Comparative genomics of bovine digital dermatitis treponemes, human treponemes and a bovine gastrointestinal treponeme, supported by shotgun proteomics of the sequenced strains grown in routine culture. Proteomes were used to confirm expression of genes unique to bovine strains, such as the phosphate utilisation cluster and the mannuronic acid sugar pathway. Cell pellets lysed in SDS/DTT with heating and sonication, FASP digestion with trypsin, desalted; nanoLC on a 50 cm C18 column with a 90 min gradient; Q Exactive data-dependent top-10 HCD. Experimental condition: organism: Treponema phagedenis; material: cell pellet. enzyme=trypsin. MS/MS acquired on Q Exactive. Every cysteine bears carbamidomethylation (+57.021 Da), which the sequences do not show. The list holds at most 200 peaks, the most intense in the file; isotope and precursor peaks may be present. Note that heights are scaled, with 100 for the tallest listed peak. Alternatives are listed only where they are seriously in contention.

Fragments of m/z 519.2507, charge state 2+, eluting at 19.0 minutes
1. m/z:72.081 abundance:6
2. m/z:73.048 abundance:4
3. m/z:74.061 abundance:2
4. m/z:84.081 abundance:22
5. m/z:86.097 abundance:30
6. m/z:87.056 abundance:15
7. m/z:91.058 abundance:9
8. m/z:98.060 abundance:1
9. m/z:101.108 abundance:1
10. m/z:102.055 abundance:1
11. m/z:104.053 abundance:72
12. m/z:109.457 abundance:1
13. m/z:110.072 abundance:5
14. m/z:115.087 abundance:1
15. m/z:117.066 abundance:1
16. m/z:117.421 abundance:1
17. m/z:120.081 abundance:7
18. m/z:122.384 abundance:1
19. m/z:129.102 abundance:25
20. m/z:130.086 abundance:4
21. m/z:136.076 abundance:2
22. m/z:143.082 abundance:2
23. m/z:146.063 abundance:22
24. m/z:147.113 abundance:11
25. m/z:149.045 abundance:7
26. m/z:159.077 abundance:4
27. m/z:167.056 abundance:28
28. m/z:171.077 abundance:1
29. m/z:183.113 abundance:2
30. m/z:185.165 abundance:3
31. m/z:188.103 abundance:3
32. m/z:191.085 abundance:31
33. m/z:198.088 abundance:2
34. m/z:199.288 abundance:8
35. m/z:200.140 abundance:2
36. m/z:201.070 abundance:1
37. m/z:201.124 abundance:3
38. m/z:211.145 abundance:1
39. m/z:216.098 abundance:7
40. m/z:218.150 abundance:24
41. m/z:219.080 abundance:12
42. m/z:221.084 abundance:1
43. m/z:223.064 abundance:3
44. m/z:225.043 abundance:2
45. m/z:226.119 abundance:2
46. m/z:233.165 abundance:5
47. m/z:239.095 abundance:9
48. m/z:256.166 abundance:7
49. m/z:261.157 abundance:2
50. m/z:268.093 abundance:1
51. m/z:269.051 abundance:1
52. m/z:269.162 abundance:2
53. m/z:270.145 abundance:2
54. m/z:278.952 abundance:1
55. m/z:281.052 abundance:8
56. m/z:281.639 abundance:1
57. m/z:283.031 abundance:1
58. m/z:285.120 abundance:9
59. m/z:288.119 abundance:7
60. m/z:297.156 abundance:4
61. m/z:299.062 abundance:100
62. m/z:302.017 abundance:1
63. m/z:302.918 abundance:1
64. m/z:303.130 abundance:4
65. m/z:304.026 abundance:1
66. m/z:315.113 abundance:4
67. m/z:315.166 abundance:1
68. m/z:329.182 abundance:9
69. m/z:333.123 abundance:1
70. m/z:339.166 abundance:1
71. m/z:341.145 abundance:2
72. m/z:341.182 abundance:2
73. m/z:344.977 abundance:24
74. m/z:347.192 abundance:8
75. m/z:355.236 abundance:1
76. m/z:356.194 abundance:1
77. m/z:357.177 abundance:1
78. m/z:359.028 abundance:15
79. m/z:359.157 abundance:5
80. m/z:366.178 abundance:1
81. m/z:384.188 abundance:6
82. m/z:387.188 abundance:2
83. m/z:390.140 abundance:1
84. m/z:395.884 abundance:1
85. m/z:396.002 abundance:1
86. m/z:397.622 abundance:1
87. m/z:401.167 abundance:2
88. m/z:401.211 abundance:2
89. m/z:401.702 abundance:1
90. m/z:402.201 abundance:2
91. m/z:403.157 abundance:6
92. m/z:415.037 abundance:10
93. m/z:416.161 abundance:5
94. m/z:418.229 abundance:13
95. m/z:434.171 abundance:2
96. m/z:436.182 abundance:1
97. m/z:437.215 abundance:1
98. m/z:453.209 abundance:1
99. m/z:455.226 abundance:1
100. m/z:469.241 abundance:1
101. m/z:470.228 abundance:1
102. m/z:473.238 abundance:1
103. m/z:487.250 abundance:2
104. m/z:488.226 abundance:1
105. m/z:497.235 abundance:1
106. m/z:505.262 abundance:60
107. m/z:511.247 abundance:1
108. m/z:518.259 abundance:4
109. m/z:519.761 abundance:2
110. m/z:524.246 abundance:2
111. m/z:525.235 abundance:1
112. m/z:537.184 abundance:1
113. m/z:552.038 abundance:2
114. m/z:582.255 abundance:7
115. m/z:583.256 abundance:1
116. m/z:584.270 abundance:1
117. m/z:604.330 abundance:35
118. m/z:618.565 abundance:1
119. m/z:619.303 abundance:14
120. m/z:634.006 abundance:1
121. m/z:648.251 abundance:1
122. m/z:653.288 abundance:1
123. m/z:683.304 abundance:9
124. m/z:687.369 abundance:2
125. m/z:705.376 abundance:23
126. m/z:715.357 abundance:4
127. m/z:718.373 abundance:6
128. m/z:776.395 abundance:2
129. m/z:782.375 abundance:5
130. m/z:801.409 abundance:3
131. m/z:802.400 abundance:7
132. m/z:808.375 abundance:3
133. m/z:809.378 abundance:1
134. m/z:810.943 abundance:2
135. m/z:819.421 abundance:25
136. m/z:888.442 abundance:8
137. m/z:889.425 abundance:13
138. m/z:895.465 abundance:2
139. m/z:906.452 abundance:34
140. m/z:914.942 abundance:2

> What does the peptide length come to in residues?
Length: 10 residues.

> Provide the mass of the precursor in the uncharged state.
The value is 1036.487 Da, the product of (m/z − 1.00728) and 2.

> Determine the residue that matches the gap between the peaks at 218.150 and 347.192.
The gap is 129.042, which matches glutamate (E), residue mass 129.043.

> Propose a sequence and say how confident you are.
MSNTVSAEAK
Confidence in the match: almost certain

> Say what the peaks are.
147.113 [y1], 218.150 [y2], 347.192 [y3], 418.229 [y4], 505.262 [y5], 604.330 [y6], 705.376 [y7], 819.421 [y8], 906.452 [y9], 219.080 [b2], 333.123 [b3], 434.171 [b4], 129.102 [y1-18], 130.086 [y1-17], 200.140 [y2-18], 201.124 [y2-17], 329.182 [y3-18], 487.250 [y5-18], 687.369 [y7-18], 801.409 [y8-18], 802.400 [y8-17], 401.702 [y8-17^2+], 888.442 [y9-18], 889.425 [y9-17], 201.070 [b2-18], 315.113 [b3-18], 416.161 [b4-18], 191.085 [a2], 159.077 [SA internal], 188.103 [NT-28 internal], 198.088 [NT-18 internal], 216.098 [NT internal], 285.120 [SNT-18 internal], 288.119 [SAE internal], 297.156 [NTV-18 internal], 303.130 [SNT internal], 315.166 [NTV internal], 359.157 [SAEA internal], 387.188 [VSAE internal], 402.201 [SNTV internal], 72.081 [imm V], 74.061 [imm T], 84.081 [imm K-17], 87.056 [imm N], 101.108 [imm K], 102.055 [imm E], 104.053 [imm M]

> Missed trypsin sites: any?
Zero missed sites.

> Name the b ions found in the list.
b2, b3 and b4.

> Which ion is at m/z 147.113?
The peak at m/z 147.113 is assigned to y1, which represents the last residue (K), charge 1+.